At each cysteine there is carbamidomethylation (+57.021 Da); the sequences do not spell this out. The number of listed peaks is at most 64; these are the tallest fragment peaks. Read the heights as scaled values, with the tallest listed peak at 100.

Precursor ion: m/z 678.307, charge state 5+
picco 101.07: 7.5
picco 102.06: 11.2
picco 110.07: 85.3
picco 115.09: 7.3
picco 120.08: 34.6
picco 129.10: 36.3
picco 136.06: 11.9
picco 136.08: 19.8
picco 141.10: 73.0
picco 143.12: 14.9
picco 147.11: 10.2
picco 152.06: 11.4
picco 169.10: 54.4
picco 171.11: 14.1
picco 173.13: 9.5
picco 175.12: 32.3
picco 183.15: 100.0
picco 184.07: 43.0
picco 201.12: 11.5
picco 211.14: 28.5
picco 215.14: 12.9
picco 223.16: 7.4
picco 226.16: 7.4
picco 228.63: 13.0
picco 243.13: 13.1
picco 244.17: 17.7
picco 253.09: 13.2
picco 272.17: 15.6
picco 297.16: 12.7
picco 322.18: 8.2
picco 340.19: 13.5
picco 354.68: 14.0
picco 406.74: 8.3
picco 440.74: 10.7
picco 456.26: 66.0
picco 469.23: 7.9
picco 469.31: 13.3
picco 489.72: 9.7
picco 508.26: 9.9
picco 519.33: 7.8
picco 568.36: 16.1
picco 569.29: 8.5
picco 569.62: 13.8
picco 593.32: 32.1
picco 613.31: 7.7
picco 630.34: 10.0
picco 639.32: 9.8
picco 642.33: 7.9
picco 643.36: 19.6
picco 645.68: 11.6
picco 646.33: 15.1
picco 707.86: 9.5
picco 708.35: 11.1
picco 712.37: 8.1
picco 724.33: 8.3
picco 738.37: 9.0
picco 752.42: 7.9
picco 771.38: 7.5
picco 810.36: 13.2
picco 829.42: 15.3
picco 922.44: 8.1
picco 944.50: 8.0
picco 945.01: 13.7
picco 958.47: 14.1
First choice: unassigned
Precursor neutral mass: 3386.499 Da

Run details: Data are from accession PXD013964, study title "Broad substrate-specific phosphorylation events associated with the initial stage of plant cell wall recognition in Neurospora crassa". Species of origin: Neurospora crassa. The sample: strain: FGSC 2489; genotype: wild type; medium: Vogel's salts, pre-grown on 2% sucrose; treatment: D-galacturonic acid + L-rhamnose; dose: 1 mM each; time: 2 minute; extract: IMAC phosphopeptide enrichment. The mass spectrometer was Q Exactive.